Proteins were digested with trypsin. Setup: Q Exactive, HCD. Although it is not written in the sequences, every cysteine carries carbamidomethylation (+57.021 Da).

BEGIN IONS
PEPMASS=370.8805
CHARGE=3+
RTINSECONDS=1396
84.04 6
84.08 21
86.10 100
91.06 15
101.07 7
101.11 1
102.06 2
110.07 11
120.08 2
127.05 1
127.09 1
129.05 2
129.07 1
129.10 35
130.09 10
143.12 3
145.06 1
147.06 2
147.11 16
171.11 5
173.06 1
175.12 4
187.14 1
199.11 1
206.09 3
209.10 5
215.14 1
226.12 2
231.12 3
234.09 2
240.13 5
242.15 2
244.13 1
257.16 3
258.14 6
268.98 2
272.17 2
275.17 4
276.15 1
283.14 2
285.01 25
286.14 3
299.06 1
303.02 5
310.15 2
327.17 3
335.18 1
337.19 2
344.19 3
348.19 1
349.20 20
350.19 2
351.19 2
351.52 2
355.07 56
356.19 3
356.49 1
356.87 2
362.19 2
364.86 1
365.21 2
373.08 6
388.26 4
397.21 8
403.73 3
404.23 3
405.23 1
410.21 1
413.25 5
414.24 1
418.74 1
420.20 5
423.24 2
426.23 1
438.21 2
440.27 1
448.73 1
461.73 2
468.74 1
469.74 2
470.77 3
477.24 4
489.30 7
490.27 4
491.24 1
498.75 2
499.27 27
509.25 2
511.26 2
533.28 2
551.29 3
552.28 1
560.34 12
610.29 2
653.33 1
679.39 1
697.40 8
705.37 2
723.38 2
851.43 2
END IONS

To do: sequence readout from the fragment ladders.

The precursor has m/z 370.8805 and charge 3+, which gives a neutral mass of 1109.620 Da.

y-ion ladder, read starting at the C-terminus, from H2O plus a proton (19.018):
y1 147.11: +128.09 = K
y2 275.17: +128.06 = Q
y3 388.26: +113.09 = L/I
y4 489.30: +101.04 = T
y5 560.34: +71.04 = A
y6 697.40: +137.06 = H
MH+ exceeds the last y ion by 413.23, corresponding to an open gap

b ladder (N-terminus first), start = proton (1.007):
b2 171.11: +170.10 = possibly A + V, or G + L/I
b3 286.14: +115.03 = D
b5 551.29: +265.15 = possibly H + K
b7 723.38: +172.09 = possibly A + T
Final b -> MH+ less water: 369.24 = an open gap

b 286.14 plus y 697.40 differs from the neutral mass plus two protons by 128.09 = K

So far the sequence reads (170.10 Da)DKHATLQK, with masses in place of the unread parts. Leu and Ile weigh the same, so both are written L.

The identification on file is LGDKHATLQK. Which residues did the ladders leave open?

170.10 Da is LG, whose residues add up to 170.106.
Total: 1109.619 Da calculated, 1109.620 Da from the precursor.

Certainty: 99%
Ion assignments:
| m/z | ion |
|---|---|
| 147.11 | y1+ |
| 275.17 | y2+ |
| 388.26 | y3+ |
| 489.30 | y4+ |
| 560.34 | y5+ |
| 697.40 | y6+ |
| 349.20 | y6++ |
| 413.25 | y7++ |
| 470.77 | y8++ |
| 499.27 | y9++ |
| 171.11 | b2+ |
| 286.14 | b3+ |
| 551.29 | b5+ |
| 276.15 | b5++ |
| 723.38 | b7+ |
| 362.19 | b7++ |
| 418.74 | b8++ |
| 129.10 | y1-H2O+ |
| 130.09 | y1-NH3+ |
| 257.16 | y2-H2O+ |
| 679.39 | y6-H2O+ |
| 490.27 | y9-H2O++ |
| 199.11 | b4-NH3++ |
| 533.28 | b5-H2O+ |
| 705.37 | b7-H2O+ |
| 143.12 | a2+ |
| 258.14 | a3+ |
| 365.21 | parent-NH3+++ |
| 145.06 | internal-GD-CO |
| 173.06 | internal-GD |
| 187.14 | internal-TL-CO |
| 209.10 | internal-HA |
| 215.14 | internal-TL |
| 242.15 | internal-LQ |
| 244.13 | internal-DK |
| 423.24 | internal-HATL |
| 438.21 | internal-GDKH |
| 84.04 | imm. Q-NH3 |
| 84.08 | imm. K-NH3 |
| 86.10 | imm. L/I |
| 101.07 | imm. Q |
| 101.11 | imm. K |
| 110.07 | imm. H |